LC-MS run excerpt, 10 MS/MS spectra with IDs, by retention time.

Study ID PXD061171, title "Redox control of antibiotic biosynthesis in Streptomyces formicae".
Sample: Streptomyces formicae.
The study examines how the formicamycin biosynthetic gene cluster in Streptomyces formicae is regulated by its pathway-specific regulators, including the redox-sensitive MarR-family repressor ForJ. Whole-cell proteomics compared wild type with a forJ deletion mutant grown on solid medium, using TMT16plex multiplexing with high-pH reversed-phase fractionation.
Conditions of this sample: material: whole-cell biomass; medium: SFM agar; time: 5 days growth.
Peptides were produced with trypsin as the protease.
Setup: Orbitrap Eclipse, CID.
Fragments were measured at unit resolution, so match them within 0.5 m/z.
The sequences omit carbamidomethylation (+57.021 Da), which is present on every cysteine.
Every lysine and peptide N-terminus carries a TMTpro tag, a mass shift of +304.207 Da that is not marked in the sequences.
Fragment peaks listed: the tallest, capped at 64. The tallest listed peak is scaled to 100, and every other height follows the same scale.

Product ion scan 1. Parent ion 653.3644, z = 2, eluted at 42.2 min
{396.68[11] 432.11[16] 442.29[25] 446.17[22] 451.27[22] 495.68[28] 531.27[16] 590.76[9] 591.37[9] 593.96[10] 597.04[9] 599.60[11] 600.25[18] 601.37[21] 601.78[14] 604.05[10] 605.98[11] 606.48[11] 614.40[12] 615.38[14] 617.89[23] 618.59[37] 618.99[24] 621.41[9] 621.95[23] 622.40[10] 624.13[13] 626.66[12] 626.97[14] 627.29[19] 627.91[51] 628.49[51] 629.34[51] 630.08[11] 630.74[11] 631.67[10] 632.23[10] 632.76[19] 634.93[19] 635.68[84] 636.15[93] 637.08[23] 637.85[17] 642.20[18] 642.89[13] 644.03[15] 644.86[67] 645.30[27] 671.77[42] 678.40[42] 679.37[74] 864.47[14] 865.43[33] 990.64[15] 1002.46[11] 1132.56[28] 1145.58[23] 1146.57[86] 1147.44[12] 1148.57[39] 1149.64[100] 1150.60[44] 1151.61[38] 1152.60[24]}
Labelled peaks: b1 (442.29), a3 (600.25), b3 (628.49), y6 (678.40), y8 (864.47)
Likeliest peptide: HADYVVAAR - 0.90
Mods: only the fixed ones
Calculated monoisotopic mass: 1304.7162 Da
Share of listed intensity explained: 9%
Source protein: Oligopeptide transport system permease protein OppC (KY5_5213, A0A291QEU6)
Observed mass: 1304.714 Da

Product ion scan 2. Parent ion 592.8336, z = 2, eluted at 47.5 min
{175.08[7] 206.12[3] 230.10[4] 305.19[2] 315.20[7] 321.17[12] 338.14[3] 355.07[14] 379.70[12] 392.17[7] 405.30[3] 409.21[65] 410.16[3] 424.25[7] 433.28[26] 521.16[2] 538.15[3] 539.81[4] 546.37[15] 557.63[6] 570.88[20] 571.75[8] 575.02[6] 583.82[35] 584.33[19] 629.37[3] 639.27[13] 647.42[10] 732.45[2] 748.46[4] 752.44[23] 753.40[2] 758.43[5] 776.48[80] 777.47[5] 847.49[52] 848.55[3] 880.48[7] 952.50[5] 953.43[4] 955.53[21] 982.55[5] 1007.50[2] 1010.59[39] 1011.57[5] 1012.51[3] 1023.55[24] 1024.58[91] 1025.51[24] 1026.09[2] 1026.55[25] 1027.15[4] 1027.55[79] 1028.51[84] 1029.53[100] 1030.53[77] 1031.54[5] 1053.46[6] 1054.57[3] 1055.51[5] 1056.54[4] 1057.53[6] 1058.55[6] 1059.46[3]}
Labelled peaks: y1 (175.08), y2-NH3 (321.17), y2 (338.14), y3-NH3 (392.17), a1 (405.30), y3 (409.21), y3+i (410.16), b1 (433.28), y4-NH3 (521.16), b2 (546.37), precursor-H2O(2+) (583.82), b3-H2O (629.37), y5 (639.27), b3 (647.42), a4 (748.46), y6 (752.44), y6+i (753.40), b4-H2O (758.43), b4 (776.48), b4+i (777.47), b5 (847.49), b5+i (848.55), a6 (982.55), b6 (1010.59), b6+i (1011.57)
Likeliest peptide: QITEAYR - 0.99
Mods: only the fixed ones
Calculated monoisotopic mass: 1183.6522 Da
Share of listed intensity explained: 38%
Source protein: Methionine ABC transporter ATP-binding protein (KY5_5632, A0A291QFT4)
Observed mass: 1183.653 Da

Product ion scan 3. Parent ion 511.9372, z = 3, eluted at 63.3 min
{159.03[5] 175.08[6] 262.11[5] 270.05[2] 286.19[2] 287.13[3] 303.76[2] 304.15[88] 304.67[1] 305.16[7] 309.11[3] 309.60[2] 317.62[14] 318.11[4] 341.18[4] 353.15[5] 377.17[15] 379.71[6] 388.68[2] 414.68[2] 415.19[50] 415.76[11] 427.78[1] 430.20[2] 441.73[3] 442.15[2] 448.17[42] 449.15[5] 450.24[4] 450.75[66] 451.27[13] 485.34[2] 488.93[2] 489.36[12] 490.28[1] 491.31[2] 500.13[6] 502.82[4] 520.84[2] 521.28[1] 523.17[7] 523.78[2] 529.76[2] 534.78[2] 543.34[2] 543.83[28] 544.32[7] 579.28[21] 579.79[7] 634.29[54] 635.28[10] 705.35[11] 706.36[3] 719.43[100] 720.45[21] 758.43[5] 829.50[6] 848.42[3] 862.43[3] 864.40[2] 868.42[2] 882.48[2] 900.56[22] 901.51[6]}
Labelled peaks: W immonium (159.03), y1 (175.08), y2 (262.11), y5(2+) (317.62), y6(2+) (353.15), y3 (377.17), y7(2+) (388.68), b6(2+) (415.19), y4-H2O (430.20), b7-H2O(2+) (441.73), y4 (448.17), y4+i (449.15), b7(2+) (450.75), b2 (489.36), b2+i (490.28), y10(2+) (523.17), b8-H2O(2+) (534.78), b8(2+) (543.83), b9(2+) (579.28), y5 (634.29), y5+i (635.28), y6 (705.35), y6+i (706.36), b5 (758.43), b6 (829.50), b7 (900.56), b7+i (901.51)
Likeliest peptide: IAPGDAAWADSR - 0.99
Mods: only the fixed ones
Calculated monoisotopic mass: 1532.7908 Da
Share of listed intensity explained: 55%
Source protein: Putative large secreted protein (KY5_1825, A0A291Q5T2)
Observed mass: 1532.790 Da

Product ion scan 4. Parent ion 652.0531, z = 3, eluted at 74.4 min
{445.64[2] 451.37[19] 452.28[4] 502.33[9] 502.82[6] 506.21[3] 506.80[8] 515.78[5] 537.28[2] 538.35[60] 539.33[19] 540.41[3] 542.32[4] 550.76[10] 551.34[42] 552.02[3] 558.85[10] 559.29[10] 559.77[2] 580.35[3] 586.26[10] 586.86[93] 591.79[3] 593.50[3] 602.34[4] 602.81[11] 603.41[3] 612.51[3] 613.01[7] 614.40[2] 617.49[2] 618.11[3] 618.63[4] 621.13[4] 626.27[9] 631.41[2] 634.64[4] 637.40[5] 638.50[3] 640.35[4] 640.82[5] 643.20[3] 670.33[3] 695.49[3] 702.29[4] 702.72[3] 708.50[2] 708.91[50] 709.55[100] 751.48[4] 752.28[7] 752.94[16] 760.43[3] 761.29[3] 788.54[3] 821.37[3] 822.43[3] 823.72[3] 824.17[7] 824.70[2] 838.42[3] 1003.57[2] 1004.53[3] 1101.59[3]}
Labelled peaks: y1 (451.37), y1+i (452.28), b7(2+) (502.33), y2 (538.35), y2+i (539.33), b8(2+) (559.29), b9(2+) (602.81), y9(2+) (626.27), y3 (637.40), b11(2+) (708.91), y4 (751.48), y5 (838.42), b7 (1003.57)
Likeliest peptide: ALQSEGLLSNVSK - 0.90
Mods: only the fixed ones
Calculated monoisotopic mass: 1953.1392 Da
Share of listed intensity explained: 32%
Source protein: GntR-family transcriptional regulator DevA, required for proper development (KY5_3776c, A0A291QBE5)
Observed mass: 1953.137 Da

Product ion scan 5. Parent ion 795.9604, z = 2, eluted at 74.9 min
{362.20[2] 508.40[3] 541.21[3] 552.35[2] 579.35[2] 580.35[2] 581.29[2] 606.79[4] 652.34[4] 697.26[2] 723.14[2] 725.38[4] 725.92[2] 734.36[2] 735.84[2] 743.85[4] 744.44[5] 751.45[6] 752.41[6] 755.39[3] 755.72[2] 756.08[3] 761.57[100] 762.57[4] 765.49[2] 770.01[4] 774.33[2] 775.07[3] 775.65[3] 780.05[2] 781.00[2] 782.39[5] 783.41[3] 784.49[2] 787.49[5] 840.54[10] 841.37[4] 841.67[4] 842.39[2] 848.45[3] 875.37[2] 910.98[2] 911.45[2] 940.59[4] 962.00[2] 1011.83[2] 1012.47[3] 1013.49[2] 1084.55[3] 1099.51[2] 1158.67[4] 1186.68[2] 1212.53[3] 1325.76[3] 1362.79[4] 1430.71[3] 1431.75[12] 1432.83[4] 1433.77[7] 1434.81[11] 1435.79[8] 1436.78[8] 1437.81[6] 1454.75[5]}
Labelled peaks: y2 (508.40), y3 (579.35), b2 (581.29), b3 (652.34), b4 (751.45), y5-H2O (765.49), y6 (840.54), y6+i (841.37), b7 (1012.47), b7+i (1013.49)
Likeliest peptide: EFAVGGFAGK - 0.90
Mods: only the fixed ones
Calculated monoisotopic mass: 1589.9063 Da
Share of listed intensity explained: 12%
Source protein: Multifunctional 2-oxoglutarate metabolism enzyme (KY5_5413c, A0A291QFE9)
Observed mass: 1589.906 Da

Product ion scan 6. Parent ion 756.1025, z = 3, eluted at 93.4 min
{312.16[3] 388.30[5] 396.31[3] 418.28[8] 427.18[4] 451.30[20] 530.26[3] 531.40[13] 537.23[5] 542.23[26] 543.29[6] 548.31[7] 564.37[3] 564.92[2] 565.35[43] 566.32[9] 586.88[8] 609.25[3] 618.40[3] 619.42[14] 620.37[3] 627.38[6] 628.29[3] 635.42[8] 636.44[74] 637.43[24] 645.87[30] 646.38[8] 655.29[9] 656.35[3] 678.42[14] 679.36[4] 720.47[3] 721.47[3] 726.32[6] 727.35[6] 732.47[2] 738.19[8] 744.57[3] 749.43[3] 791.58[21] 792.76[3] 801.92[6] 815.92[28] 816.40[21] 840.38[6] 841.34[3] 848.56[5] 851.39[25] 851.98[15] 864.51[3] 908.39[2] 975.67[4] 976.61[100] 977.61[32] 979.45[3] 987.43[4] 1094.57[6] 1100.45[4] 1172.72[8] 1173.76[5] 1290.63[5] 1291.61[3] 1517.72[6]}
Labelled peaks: b1 (418.28), y1 (451.30), b2 (531.40), b7(2+) (537.23), y2 (565.35), y2+i (566.32), b8(2+) (586.88), y3-H2O (618.40), y3-NH3 (619.42), y3-NH3+i (620.37), b9-H2O(2+) (635.42), y3 (636.44), y3+i (637.43), y9(2+) (645.87), b3 (678.42), b3+i (679.36), y4-NH3 (732.47), y4 (749.43), b4 (791.58), b4+i (792.76), b12(2+) (815.92), b5 (848.56), b13(2+) (851.39), y5 (864.51), b14(2+) (908.39), b6 (976.61), b6+i (977.61), y6 (979.45), y7 (1094.57), b8 (1172.72), b8+i (1173.76), y9 (1290.63), y9+i (1291.61), b11 (1517.72)
Likeliest peptide: IIFLGQPVDDDIANK - 0.99
Mods: only the fixed ones
Calculated monoisotopic mass: 2265.2866 Da
Share of listed intensity explained: 74%
Source protein: ATP-dependent Clp protease proteolytic subunit (clpP, A0A291Q7J5)
Observed mass: 2265.286 Da

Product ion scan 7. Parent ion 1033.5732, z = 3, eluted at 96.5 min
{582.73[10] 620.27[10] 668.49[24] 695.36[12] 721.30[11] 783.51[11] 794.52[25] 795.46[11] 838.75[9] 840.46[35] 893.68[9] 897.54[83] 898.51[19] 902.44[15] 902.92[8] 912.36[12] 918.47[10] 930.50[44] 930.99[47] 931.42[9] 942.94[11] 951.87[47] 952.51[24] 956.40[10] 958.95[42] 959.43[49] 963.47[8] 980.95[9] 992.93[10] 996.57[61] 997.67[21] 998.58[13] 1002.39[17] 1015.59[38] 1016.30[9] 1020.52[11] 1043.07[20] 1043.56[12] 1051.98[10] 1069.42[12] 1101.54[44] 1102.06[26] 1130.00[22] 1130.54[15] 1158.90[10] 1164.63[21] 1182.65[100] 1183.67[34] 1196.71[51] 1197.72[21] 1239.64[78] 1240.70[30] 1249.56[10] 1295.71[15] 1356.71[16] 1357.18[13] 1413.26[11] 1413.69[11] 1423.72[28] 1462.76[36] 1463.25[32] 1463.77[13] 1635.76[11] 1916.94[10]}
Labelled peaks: y6 (668.49), b3 (695.36), y7 (783.51), b4 (794.52), b4+i (795.46), y17(2+) (838.75), y8 (840.46), b15-H2O(2+) (893.68), y9 (897.54), y9+i (898.51), b15(2+) (902.44), y19(2+) (930.99), b16(2+) (951.87), y20(2+) (959.43), y10 (996.57), y10+i (997.67), b17(2+) (1002.39), y21(2+) (1015.59), b18-H2O(2+) (1043.07), b18(2+) (1051.98), b19(2+) (1101.54), b20(2+) (1130.00), b21(2+) (1158.90), b8-H2O (1164.63), b8 (1182.65), b8+i (1183.67), y12 (1196.71), y12+i (1197.72), b9 (1239.64), b9+i (1240.70), y13 (1295.71), b25(2+) (1356.71), b26(2+) (1413.69), b11 (1423.72), b27(2+) (1462.76), b13 (1635.76), y20 (1916.94)
Likeliest peptide: QYVVSSTLGPSPDPAVTVVGGDPLALVR - 0.99
Mods: only the fixed ones
Calculated monoisotopic mass: 3097.6984 Da
Share of listed intensity explained: 73%
Source protein: Dihydrofolate reductase (KY5_1569, A0A291Q527)
Observed mass: 3097.698 Da

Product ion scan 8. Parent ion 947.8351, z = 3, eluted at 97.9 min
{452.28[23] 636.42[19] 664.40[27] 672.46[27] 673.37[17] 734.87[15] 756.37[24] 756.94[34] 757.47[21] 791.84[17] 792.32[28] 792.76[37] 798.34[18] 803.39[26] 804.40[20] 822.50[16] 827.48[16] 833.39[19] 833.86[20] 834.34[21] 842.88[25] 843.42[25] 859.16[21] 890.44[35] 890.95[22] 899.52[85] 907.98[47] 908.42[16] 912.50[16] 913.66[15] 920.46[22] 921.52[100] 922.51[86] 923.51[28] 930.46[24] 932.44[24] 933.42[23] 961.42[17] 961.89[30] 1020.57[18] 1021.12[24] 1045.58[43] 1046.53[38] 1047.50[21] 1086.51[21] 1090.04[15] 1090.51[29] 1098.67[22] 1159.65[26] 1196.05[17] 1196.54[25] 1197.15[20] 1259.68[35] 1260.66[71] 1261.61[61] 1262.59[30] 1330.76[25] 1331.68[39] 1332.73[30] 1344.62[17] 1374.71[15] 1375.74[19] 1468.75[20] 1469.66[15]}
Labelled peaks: b1 (452.28), a3 (636.42), b3 (664.40), y6 (672.46), y13(2+) (734.87), b11(2+) (756.37), y7 (803.39), b5 (822.50), y16(2+) (912.50), b6 (921.52), y8 (932.44), y9 (1045.58), y11 (1259.68), y12 (1330.76), b10 (1374.71)
Likeliest peptide: FPDSAVPQDLHATILEMGQLAQR - 0.99
Mods: only the fixed ones
Calculated monoisotopic mass: 2840.4816 Da
Share of listed intensity explained: 24%
Source protein: Phosphate-specific transport system accessory protein PhoU (KY5_3738, A0A291QB74)
Observed mass: 2840.483 Da

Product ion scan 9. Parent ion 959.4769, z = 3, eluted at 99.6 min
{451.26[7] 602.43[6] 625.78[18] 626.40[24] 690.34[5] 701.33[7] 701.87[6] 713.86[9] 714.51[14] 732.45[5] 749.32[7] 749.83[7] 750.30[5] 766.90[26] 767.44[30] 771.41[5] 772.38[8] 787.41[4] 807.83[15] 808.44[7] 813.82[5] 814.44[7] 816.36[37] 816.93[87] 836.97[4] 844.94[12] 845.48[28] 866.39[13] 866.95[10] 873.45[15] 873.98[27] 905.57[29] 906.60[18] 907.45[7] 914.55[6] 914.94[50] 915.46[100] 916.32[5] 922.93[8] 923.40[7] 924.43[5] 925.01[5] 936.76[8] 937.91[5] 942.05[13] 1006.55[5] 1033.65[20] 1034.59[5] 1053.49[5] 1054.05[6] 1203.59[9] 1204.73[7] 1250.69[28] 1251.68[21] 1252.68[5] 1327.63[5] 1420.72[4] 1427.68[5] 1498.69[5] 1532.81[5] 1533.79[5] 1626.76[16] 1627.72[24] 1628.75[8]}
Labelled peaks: y1 (451.26), y8(2+) (625.78), y9(2+) (690.34), b9(2+) (713.86), b10(2+) (749.32), y11-NH3(2+) or y11-H2O(2+) (766.90), b4 (787.41), y4 (808.44), b11(2+) (813.82), y5 (905.57), y6 (1006.55), y8 (1250.69), y8+i (1251.68), b8 (1327.63), y11-NH3 (1532.81), y11-NH3+i (1533.79), b11 (1626.76)
Likeliest peptide: DGFYYDFDVAEPFTPEDLK - 0.90
Mods: only the fixed ones
Calculated monoisotopic mass: 2875.4089 Da
Share of listed intensity explained: 22%
Source protein: Threonine--tRNA ligase (thrS, A0A291Q4A5)
Observed mass: 2875.409 Da

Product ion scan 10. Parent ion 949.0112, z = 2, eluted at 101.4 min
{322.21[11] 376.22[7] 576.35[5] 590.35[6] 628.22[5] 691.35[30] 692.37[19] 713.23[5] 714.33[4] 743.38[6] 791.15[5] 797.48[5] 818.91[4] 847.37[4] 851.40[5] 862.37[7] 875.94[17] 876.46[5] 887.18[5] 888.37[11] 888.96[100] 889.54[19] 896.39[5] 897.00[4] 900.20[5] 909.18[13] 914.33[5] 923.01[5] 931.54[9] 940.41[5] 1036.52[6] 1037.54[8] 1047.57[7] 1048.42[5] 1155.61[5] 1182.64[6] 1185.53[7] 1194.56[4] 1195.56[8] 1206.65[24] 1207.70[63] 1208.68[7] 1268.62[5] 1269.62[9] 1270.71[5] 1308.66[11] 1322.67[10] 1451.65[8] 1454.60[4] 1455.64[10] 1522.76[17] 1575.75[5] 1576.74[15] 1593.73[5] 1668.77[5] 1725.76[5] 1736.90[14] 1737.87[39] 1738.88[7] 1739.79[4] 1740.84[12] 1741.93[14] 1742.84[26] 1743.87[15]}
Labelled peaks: b1 (376.22), b3 (576.35), y5 (590.35), b4 (691.35), y8 (1036.52), b7 (1047.57), b7+i (1048.42), b8 (1194.56), y10 (1206.65), b11 (1522.76)
Likeliest peptide: AAEDGLWFITNLSR - 0.90
Mods: only the fixed ones
Calculated monoisotopic mass: 1896.0066 Da
Share of listed intensity explained: 15%
Source protein: Putative cytochrome P450 hydroxylase (KY5_0292c, A0A291Q0P5)
Observed mass: 1896.008 Da